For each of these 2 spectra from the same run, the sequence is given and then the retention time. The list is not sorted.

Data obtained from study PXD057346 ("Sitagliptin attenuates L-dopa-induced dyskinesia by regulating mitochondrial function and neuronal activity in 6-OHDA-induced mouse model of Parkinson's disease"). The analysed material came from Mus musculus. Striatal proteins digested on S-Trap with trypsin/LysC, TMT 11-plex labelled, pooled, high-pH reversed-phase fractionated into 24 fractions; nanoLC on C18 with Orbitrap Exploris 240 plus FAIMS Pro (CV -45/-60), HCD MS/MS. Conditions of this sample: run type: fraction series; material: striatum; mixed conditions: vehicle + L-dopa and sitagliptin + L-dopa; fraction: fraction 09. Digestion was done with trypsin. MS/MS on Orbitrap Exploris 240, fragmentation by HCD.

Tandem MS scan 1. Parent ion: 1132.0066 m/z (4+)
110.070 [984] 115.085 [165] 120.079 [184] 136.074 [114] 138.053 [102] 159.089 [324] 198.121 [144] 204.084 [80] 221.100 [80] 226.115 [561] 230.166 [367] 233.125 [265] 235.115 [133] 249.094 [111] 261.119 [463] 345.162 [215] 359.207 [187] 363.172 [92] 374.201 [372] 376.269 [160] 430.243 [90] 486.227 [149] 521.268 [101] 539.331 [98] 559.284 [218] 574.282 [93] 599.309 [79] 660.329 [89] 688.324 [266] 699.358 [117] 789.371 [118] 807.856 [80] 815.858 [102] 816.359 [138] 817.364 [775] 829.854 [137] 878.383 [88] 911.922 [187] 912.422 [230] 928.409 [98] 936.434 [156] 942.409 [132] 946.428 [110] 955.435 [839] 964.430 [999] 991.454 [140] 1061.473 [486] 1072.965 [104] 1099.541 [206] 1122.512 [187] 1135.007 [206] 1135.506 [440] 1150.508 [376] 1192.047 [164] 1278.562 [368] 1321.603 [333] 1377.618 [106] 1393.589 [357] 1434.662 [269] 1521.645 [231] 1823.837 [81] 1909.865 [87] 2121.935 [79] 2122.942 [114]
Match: [TMT6plex]-EAEEEFWQN[Deamidated]QHPQPYIFPDSPGGTSFERYEC[Carbamidomethyl]YK[TMT6plex] 85%; [TMT6plex]-EAEEEFWQNQ[Deamidated]HPQPYIFPDSPGGTSFERYEC[Carbamidomethyl]YK[TMT6plex] 10%
Peaks accounted for (best match):
964.43,b6+
110.07,immonium H
955.44,y14++
817.36,b5+
226.12,internal-PQ
1061.47,y16++
261.12,internal-PY
1135.51,y17++ M+1
1150.51,b7+
374.20,internal-PYI
1278.56,b8+
230.17,intact tag
1393.59,b9+
1321.60,y20++
159.09,immonium W
688.32,b4+
233.13,internal-PY-CO
1521.65,b10+
912.42,y13++ M+1
559.28,b3+
1135.01,y17++
1122.51,a7+
911.92,y13++
359.21,b1+
120.08,immonium F
376.27,y1+
936.43,a6+
486.23,internal-PQPY
198.12,internal-PQ-CO
991.45,y5+
829.85,b11++
235.12,internal-HP
942.41,b13++
789.37,a5+
699.36,y3+
2122.94,y16+ M+1
136.07,immonium Y
946.43,b6-H2O+
521.27,internal-PYIF
539.33,y2+
574.28,y6++
363.17,internal-QHP
430.24,b2+
660.33,a4+
878.38,b12++
1909.87,y14+
2121.94,y16+
599.31,internal-PQPYI
Recorded at 88.2 min

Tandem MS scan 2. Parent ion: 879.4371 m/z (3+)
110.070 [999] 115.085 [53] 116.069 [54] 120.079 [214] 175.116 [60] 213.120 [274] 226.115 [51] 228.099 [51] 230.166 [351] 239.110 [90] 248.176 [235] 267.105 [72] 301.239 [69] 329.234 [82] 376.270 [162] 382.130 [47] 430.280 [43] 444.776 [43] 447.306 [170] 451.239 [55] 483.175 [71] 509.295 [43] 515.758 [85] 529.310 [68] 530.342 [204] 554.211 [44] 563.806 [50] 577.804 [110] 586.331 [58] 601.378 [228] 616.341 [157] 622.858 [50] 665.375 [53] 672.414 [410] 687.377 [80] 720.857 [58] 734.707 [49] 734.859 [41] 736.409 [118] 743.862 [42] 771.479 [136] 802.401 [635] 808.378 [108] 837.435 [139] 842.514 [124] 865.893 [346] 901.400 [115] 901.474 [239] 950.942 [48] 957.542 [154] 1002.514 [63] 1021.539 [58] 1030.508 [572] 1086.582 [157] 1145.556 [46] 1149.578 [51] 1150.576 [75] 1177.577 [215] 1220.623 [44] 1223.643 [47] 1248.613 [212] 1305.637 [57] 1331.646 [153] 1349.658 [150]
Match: [TMT6plex]-VTGEADVEFATHEDAVAAM[Oxidation]AK[TMT6plex] 85%
Peaks accounted for:
110.07,immonium H
802.40,b6+
1030.51,b8+
672.41,y5-CH4SO+
230.17,intact tag
865.89,b14++
901.47,b7+
601.38,y4-CH4SO+
1177.58,b9+
120.08,immonium F
1248.61,b10+
530.34,y3-CH4SO+
447.31,y2+
376.27,y1+
616.34,b4+
1086.58,y9-CH4SO+
957.54,y8-CH4SO+
1331.65,b11-H2O+
1349.66,b11+
771.48,y6-CH4SO+
842.51,y7-CH4SO+
736.41,y5+
808.38,b13++
239.11,internal-TH
329.23,b1+
687.38,b5+
1150.58,y9+
267.11,internal-HE
483.18,internal-THED
301.24,a1+
1002.51,a8+
1021.54,y8+
665.38,y4+
1149.58,a9+
950.94,b16++
1223.64,y10-CH4SO+
382.13,internal-HED
1220.62,a10+
430.28,b2+
743.86,b12++
734.86,b12-H2O++
Recorded at 61.8 min